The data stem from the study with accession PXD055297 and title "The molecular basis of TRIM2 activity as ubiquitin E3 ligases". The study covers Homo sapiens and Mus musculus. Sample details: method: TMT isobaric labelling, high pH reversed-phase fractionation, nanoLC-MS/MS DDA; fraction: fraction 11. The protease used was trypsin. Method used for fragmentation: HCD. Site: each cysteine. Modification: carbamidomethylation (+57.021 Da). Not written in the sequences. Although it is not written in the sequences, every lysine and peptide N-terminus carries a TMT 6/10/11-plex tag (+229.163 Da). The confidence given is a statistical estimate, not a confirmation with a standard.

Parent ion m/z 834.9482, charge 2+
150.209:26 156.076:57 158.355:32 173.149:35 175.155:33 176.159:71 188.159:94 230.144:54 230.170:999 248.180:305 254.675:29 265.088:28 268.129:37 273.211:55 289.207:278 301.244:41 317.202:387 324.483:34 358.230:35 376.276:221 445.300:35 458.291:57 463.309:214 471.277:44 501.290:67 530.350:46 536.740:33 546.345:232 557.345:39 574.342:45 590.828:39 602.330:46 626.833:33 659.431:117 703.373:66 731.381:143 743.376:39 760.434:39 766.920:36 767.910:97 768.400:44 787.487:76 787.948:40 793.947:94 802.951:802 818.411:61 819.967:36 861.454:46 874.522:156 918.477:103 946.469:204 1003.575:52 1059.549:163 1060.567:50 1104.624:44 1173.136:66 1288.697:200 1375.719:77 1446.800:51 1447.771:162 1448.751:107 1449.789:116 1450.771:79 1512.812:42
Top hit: SPSTESQLM[Oxidation]SK (confidence 0.99)
Matched intensity: 63%
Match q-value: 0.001
Order not shown by the fragments: P2-S3
Interpreted peaks: 376.276 [y1+], 463.309 [y2+], 317.202 [b1+], 501.290 [b3+], 602.330 [b4+], 731.381 [b5+], 818.411 [b6+], 946.469 [b7+], 1059.549 [b8+], 445.300 [y2-H2O+], 546.345 [y3-CH4SO+], 659.431 [y4-CH4SO+], 787.487 [y5-CH4SO+], 874.522 [y6-CH4SO+], 1288.697 [y10-CH4SO+], 289.207 [a1+], 574.342 [a4+], 918.477 [a7+], 802.951 [p-CH4SO++], 230.170 [cleaved tag]